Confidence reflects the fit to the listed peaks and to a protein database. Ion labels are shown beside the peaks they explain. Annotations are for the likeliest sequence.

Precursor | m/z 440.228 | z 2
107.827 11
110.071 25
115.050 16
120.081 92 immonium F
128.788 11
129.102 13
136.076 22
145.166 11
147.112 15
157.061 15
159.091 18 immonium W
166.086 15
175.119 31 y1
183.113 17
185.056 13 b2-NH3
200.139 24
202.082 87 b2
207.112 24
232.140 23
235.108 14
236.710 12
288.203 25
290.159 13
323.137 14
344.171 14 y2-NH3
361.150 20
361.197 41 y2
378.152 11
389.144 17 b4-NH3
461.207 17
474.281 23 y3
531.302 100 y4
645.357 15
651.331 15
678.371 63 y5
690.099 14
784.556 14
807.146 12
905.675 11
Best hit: SNFGIWR (98%)
Elemental formula: C41H58N12O10
Explained intensity: 53%
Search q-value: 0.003
Organism: Sus scrofa

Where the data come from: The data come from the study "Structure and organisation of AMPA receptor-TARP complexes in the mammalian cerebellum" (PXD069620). The biological material was derived from Sus scrofa domesticus. Synaptosomes were solubilised in digitonin or LMNG, with optional anti-GluA2 pre-depletion, then GluA4 complexes were purified by nanobody. Eluates were reduced, alkylated and trypsin-digested, then desalted on stage tips. Nano-LC C18 Q Exactive Plus DDA top15; MaxQuant LFQ/iBAQ. Sample details: material: cerebellar synaptosome AMPA receptor complexes; treatment: GluA4 nanobody (Nb74) pull-down. The proteins underwent trypsin digestion. The peptide ions were fragmented by HCD; the mass spectrometer was Q Exactive Plus.